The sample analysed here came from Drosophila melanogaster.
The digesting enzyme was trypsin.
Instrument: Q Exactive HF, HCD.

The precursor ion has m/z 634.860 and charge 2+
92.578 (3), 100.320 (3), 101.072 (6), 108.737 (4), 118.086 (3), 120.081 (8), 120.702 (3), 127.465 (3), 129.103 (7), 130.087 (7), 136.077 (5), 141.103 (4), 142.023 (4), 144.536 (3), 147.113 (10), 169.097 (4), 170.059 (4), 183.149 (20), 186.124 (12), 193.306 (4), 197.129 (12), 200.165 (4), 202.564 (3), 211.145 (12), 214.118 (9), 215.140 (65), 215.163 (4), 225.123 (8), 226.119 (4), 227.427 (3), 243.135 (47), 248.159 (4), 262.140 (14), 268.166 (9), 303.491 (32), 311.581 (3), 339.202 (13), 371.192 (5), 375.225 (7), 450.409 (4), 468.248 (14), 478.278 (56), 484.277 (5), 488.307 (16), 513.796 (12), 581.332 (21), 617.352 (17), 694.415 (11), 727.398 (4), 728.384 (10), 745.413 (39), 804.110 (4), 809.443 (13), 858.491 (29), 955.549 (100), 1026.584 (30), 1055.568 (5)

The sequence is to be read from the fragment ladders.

The uncharged mass of the precursor at m/z 634.860 (2+) is 1267.705 Da.

y-ion series, C-terminus onward, starting at 19.018 (water plus a proton):
y1 147.113: +128.095 = K
y2 262.140: +115.027 = D
y3 375.225: +113.085 = L/I
y4 488.307: +113.082 = L/I
y5 617.352: +129.045 = E
y6 745.413: +128.061 = Q
y7 858.491: +113.078 = L/I
y8 955.549: +97.058 = P
y9 1026.584: +71.035 = A
MH+ - last y ion: 242.13 = a mass that would fit E + L/I, or K + N

Together the steps give [242.13]APLQELLDK, with each open stretch written as its mass. Each L may be isoleucine.

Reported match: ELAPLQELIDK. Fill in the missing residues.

Gap 242.13 -> EL (242.127)
Total: 1267.702 Da calculated, 1267.705 Da from the precursor.

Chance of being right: 99%
Identified fragments:
| m/z | ion |
|---|---|
| 147.113 | y1 |
| 262.140 | y2 |
| 375.225 | y3 |
| 488.307 | y4 |
| 617.352 | y5 |
| 745.413 | y6 |
| 858.491 | y7 |
| 955.549 | y8 |
| 478.278 | y8²⁺ |
| 1026.584 | y9 |
| 513.796 | y9²⁺ |
| 243.135 | b2 |
| 129.103 | y1-H2O |
| 130.087 | y1-NH3 |
| 727.398 | y6-H2O |
| 728.384 | y6-NH3 |
| 225.123 | b2-H2O |
| 215.140 | a2 |
| 141.103 | int(AP-CO) |
| 169.097 | int(AP) |
| 183.149 | int(PL-CO) |
| 211.145 | int(PL) |
| 339.202 | int(PLQ) |
| 371.192 | int(LQE) |
| 468.248 | int(PLQE) |
| 484.277 | int(LQEL) |
| 581.332 | int(PLQEL) |
| 694.415 | int(PLQELI) |
| 101.072 | Q immonium |